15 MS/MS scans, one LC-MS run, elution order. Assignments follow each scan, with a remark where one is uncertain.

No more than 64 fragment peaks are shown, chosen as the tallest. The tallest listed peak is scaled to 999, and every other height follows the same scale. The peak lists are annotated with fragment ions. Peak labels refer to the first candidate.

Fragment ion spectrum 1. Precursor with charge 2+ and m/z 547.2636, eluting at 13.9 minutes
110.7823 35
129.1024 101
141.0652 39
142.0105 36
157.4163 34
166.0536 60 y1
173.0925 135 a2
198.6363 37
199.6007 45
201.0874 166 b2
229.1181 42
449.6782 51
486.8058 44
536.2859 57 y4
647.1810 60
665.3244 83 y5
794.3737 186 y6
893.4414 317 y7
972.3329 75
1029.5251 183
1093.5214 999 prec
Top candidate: AEVEENKKM(+15.99), probability 0.99

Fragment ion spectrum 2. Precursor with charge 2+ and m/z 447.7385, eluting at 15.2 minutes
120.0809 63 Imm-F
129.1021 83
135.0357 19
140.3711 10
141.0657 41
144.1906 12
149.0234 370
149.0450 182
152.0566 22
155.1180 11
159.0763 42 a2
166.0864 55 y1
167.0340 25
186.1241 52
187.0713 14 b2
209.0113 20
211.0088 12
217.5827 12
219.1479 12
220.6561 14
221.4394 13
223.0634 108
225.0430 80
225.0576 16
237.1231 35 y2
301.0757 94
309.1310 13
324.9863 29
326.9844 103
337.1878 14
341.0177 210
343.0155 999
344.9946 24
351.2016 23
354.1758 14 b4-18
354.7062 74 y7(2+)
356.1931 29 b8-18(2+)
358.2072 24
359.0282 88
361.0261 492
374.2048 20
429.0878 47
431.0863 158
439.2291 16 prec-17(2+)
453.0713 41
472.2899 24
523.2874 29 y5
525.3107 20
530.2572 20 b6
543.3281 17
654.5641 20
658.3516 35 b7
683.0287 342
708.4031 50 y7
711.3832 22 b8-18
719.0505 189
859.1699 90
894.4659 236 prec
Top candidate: GEGKGTKAF, probability 0.90

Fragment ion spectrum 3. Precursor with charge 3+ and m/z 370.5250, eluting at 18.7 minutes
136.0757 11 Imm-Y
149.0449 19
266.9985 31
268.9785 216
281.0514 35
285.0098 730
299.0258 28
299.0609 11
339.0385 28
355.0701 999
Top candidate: QEIERGKSY, probability 0.60

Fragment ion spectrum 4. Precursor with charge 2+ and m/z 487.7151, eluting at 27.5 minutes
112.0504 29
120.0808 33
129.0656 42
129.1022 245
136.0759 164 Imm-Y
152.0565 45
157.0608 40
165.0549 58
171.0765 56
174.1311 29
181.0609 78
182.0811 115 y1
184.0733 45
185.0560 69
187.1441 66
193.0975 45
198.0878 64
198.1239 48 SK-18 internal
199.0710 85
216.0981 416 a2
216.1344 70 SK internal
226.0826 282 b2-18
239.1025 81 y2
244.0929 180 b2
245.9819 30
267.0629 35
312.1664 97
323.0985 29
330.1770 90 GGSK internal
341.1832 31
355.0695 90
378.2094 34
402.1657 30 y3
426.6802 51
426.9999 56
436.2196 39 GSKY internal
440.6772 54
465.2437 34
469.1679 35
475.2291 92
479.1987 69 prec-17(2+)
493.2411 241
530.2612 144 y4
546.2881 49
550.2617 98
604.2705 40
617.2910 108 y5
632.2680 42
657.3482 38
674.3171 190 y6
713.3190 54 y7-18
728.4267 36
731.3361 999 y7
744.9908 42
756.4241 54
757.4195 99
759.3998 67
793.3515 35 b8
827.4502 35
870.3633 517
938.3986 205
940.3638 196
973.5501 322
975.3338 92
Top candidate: NEGGSKYGY, probability 0.99

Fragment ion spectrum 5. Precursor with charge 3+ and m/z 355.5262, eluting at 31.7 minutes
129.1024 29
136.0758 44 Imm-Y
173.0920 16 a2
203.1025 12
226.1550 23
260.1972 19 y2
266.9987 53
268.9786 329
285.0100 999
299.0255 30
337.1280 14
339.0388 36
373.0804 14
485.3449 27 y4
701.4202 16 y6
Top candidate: AEYSEPKKL, probability 0.90

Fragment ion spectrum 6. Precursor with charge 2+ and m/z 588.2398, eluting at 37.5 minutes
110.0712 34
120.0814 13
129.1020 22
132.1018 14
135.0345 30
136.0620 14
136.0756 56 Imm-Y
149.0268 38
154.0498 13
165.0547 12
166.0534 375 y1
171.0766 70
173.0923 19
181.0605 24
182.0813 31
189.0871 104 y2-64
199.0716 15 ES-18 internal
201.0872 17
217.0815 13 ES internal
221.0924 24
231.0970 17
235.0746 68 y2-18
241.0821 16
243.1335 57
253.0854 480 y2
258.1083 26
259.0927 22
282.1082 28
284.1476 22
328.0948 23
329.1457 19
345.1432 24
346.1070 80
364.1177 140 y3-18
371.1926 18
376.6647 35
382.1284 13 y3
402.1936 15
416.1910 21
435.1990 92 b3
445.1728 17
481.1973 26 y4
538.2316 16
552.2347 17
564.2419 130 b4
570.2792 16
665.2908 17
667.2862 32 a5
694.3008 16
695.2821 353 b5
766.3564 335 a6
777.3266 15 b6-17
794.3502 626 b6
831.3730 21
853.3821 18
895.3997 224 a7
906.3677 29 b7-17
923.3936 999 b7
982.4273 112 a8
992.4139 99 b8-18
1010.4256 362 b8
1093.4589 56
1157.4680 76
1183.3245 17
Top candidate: RYDEMVESM(+15.99), probability 0.99

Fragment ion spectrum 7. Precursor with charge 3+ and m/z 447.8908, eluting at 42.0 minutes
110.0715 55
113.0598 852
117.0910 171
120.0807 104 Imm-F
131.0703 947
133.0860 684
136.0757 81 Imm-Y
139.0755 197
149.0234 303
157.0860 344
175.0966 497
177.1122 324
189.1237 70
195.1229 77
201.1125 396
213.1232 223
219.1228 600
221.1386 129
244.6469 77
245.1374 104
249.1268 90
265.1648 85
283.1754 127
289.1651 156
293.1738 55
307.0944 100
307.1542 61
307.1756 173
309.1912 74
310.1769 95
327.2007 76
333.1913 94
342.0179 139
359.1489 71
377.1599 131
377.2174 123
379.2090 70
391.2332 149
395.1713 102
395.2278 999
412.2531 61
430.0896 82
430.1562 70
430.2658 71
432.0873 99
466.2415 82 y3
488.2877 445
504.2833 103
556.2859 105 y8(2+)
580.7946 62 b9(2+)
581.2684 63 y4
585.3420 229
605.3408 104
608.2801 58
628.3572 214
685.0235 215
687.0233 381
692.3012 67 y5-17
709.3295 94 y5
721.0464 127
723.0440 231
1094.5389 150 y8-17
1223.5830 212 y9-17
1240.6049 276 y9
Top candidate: TERVFQDRQY, probability 0.90

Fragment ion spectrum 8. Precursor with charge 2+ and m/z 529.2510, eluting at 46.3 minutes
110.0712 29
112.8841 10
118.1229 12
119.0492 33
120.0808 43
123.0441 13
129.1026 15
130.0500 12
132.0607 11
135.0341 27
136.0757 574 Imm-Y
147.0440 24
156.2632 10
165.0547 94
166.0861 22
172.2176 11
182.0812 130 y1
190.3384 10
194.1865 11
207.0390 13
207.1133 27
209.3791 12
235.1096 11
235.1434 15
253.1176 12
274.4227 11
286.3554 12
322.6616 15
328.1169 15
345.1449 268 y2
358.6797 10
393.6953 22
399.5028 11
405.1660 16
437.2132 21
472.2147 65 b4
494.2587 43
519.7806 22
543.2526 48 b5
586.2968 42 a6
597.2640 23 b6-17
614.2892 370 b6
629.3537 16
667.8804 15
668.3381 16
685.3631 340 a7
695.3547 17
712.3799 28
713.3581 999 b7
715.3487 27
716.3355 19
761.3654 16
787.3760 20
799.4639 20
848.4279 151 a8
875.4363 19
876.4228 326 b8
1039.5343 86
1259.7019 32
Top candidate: READAAVYY, probability 0.99

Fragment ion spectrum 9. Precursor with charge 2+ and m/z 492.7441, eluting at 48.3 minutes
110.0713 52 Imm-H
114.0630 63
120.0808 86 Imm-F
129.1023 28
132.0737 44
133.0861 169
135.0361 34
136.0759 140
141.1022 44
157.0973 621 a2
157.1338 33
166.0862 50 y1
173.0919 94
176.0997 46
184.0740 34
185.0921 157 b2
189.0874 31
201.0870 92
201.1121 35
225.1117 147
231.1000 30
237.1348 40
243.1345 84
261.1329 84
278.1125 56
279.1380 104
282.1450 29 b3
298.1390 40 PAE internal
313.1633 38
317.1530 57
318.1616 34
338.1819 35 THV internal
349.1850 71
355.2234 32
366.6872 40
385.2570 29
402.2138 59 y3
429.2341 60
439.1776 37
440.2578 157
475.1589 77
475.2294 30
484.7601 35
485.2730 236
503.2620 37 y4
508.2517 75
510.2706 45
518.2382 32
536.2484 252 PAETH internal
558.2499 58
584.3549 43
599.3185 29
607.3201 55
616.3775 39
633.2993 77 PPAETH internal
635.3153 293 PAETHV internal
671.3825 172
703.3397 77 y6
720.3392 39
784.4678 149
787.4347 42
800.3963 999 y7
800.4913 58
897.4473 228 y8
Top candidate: SPPAETHVF, probability 0.99

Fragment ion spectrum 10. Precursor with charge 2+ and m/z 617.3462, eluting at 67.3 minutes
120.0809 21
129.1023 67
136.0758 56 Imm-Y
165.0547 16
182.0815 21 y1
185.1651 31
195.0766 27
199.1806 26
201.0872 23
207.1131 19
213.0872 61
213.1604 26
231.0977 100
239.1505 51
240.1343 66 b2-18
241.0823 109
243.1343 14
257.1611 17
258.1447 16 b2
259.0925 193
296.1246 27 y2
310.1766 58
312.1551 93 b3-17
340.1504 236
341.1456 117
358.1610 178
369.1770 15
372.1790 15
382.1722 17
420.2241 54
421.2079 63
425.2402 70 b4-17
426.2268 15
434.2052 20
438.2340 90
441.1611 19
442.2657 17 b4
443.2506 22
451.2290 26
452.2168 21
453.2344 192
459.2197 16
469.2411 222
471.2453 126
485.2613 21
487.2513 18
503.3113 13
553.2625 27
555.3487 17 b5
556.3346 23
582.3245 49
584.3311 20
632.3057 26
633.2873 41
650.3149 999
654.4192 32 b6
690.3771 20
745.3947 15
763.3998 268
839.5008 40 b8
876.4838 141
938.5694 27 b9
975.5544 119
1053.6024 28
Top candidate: KEAIIVGQVNY, probability 0.90
Likely interfering peptide: EEVLIPDQKY, 2+, precursor 617.32. Ions: b2 259.0925, y2 310.1766, b3 358.1610, y3 438.2340, b4 471.2453, y4 553.2625, b5 584.3311, y5 650.3149, y6 763.3998, y7 876.4838, y8 975.5544

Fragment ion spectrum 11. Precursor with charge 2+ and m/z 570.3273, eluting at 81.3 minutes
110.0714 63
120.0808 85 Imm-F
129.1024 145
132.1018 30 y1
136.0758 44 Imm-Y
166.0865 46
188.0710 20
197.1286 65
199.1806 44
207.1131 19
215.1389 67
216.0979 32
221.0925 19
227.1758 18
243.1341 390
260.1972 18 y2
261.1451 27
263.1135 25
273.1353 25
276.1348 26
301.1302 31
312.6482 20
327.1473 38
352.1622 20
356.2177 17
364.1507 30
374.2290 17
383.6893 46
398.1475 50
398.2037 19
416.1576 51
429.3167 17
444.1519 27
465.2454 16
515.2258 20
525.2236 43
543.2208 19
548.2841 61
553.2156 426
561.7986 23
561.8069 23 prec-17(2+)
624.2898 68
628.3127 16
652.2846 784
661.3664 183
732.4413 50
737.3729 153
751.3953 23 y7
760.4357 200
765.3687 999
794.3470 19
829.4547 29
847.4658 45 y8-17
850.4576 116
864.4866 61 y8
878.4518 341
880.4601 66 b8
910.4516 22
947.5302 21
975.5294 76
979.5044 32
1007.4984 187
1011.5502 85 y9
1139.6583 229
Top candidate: KFIDVGGYKL, probability 0.90
Likely interfering peptide: HYDHVLIEL, 2+, precursor 569.80. Ions: y2 261.1451, b2 301.1302, y3 374.2290, b3 416.1576, b4 553.2156, b5 652.2846, b6 765.3687, b7 878.4518, b8 1007.4984

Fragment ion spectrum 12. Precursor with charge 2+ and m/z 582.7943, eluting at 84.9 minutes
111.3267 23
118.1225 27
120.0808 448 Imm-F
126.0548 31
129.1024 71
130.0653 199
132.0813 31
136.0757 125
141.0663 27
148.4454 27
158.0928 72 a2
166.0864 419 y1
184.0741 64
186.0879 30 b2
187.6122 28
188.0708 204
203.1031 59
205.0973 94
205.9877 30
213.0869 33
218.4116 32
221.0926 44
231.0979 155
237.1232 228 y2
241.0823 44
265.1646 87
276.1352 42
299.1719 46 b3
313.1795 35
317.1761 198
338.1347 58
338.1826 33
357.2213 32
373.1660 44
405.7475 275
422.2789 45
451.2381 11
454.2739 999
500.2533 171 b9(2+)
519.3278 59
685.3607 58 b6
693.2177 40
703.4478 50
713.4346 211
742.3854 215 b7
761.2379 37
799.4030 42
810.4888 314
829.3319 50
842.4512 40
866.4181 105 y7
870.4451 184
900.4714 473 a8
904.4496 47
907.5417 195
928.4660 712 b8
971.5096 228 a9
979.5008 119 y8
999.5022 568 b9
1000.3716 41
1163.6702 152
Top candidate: NAIRETGWAF, probability 0.99

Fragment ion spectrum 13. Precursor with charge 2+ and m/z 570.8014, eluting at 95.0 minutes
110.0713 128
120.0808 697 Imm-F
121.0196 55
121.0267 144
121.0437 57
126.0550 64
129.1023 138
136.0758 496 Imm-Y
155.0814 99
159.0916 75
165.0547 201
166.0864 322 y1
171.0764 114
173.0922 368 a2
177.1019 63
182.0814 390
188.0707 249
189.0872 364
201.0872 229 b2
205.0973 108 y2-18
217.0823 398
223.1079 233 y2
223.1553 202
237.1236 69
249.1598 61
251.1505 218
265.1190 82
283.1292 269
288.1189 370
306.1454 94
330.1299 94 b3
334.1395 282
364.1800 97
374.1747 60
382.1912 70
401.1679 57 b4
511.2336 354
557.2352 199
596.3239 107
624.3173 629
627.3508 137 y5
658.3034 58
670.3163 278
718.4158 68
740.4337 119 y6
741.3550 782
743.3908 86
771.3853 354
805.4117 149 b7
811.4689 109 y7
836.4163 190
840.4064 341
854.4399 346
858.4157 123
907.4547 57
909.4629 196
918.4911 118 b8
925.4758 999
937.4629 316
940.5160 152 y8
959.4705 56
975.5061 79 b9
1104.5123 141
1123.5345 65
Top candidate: AEEALKYIGF, probability 0.99
Likely interfering peptide: HIMEIFSTY, 2+, precursor 570.77. Ions: y1 182.0814, b2 251.1505, y2 283.1292, b3 382.1912, b4 511.2336, b5 624.3173, b6 771.3853, b7 858.4157, b8 959.4705

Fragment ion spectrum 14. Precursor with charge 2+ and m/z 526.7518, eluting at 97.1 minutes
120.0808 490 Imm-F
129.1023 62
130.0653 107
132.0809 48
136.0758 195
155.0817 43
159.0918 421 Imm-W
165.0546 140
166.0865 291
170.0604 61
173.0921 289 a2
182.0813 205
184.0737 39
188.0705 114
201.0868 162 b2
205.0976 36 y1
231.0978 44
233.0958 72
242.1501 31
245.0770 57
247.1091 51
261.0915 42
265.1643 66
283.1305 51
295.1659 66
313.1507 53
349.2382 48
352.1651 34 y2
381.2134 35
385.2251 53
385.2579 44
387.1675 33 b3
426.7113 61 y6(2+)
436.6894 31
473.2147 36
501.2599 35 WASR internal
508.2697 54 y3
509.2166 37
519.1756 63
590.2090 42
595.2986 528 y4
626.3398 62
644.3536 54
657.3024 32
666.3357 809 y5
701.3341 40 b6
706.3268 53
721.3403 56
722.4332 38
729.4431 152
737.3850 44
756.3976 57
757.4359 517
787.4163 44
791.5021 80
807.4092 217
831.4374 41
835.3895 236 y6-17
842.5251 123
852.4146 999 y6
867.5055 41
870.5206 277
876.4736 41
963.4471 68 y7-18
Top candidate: AEWASRFW, probability 0.99

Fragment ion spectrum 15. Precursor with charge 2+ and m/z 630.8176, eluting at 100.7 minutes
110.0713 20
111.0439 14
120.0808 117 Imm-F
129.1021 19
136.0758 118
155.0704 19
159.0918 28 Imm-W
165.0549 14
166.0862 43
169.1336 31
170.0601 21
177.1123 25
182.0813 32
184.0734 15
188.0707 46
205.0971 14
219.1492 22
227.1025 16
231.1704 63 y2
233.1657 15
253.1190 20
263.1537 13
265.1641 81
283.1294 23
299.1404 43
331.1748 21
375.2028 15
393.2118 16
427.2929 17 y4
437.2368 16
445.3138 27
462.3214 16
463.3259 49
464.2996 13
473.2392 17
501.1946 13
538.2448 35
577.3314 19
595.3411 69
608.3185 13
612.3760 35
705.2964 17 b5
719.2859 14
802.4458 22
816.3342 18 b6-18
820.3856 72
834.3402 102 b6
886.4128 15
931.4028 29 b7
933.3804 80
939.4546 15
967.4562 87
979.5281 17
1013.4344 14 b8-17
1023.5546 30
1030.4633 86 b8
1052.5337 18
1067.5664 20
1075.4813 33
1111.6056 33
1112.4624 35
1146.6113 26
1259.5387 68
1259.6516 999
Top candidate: FWDQQEPVIV, probability 0.90

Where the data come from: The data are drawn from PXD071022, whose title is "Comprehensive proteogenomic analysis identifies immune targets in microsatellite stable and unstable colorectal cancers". Organism of origin: Homo sapiens. The sample: material: primary tumor tissue (sigmoid colon); clinical group: colon adenocarcinoma; extract: HLA class I peptides (W6/32 immunoprecipitation). The spectra come from peptides that were not subjected to protease digestion. Instrument used: Orbitrap Ascend.